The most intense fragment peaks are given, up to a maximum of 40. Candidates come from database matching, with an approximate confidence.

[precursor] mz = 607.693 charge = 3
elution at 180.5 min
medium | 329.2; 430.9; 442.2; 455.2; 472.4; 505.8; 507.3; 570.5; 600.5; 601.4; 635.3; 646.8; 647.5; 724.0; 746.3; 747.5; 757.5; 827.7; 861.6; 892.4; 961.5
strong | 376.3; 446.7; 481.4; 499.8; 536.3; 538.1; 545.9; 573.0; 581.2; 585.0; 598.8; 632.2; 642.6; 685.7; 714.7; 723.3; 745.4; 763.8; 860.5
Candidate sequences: {"[TMT6plex]-TGVIFIPGTAQMK[TMT6plex]": "secure"}
Molecular formula: C78[13C]8H143N17[15N]2O21S
Monoisotopic mass: 1820.0636 Da
Matched intensity: 40%
Precursor neutral mass: 1820.057 Da
Order not fixed by the main ion series: T1-I4, P7-A10
Assigned peaks:
y1 376.3
y2 507.3
y3 635.3
y7 961.5
y7++ 481.4
y8++ 538.1
b4 600.5
b5 747.5
b6 860.5
b6++ 430.9
b12++ 723.3
y7-H2O++ 472.4
b10-H2O++ 585.0
b6 M+1 861.6

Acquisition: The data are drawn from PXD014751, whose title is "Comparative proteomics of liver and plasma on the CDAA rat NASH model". Organism: Rattus norvegicus. The sample: strain: Han Wistar (RjHan:WI); time: 12 weeks on diet; diet: CDAA and CSAA animals mixed in one TMT plex. Cleavage enzyme: trypsin. Spectra were recorded on Orbitrap Fusion Lumos using CID fragmentation. Expect fragment mass errors of up to 0.5 m/z.